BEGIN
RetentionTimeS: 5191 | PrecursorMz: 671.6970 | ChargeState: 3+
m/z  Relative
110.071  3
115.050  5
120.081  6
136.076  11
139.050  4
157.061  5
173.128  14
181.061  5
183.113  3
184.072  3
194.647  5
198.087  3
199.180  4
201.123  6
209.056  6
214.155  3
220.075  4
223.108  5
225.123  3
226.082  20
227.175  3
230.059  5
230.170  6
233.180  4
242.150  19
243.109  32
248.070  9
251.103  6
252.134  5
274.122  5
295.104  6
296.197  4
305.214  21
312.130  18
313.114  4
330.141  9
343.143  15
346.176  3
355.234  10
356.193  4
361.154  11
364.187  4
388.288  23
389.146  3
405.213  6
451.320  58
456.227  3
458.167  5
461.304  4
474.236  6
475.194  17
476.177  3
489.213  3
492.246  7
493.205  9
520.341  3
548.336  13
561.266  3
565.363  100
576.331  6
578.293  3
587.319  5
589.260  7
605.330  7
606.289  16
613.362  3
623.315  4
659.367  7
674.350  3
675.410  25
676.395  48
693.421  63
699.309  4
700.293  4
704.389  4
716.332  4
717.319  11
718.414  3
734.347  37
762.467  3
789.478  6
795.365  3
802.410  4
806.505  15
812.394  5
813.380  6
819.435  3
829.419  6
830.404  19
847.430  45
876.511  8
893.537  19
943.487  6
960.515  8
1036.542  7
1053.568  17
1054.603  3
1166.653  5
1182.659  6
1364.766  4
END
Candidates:
1. NQSYLQLLC[Carbamidomethyl]SLQNK[TMTpro] [confident, 99%]
Elemental formula: C81[13C]7H146N22[15N]2O27S | Calculated mass: 2012.0686 Da | Explained intensity: 81% | Bonds covered: 12 of 13 | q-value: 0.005 | Neutral mass: 2012.069 Da | Order taken from the database: N1-Q2
Matched peaks:
136.076 Imm-Y
173.128 internal-SL-28
183.113 internal-SL-18
199.180 internal-LL-28
201.123 internal-SL
214.155 internal-LQ-28
220.075 internal-C[Carbamidomethyl]S-28
223.108 internal-SY-28
226.082 b2-17
227.175 internal-LL
230.059 internal-C[Carbamidomethyl]S-18
242.150 internal-LQ
243.109 b2
248.070 internal-C[Carbamidomethyl]S
251.103 internal-SY
274.122 internal-LC[Carbamidomethyl]
305.214 intact tag
312.130 b3-18
313.114 b3-17
330.141 b3
343.143 internal-LC[Carbamidomethyl]S-18
346.176 internal-SYL-18
355.234 internal-LQL
356.193 internal-LQN
361.154 internal-LC[Carbamidomethyl]S
364.187 internal-SYL
405.213 internal-YLQ
451.320 y1
474.236 internal-LLC[Carbamidomethyl]S
475.194 b4-18
476.177 b4-17
489.213 internal-C[Carbamidomethyl]SLQ
492.246 internal-QSYL
493.205 b4
548.336 y2-17
565.363 y2
578.293 a5
589.260 b5-17
606.289 b5
675.410 y3-18
676.395 y3-17
693.421 y3
716.332 b6-18
717.319 b6-17
734.347 b6
789.478 y4-17
806.505 y4
819.435 a7
829.419 b7-18
830.404 b7-17
847.430 b7
876.511 y5-17
893.537 y5
943.487 b8-17
960.515 b8
1036.542 y6-17
1053.568 y6
1166.653 y7

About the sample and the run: Sample organism: Rattus norvegicus. Sample details: material: hippocampus; time: aged (70 weeks old at start); tmt mix: ethanol gavage and water gavage rats; fraction: 11. Digestion: trypsin. Source instrument: Q Exactive HF.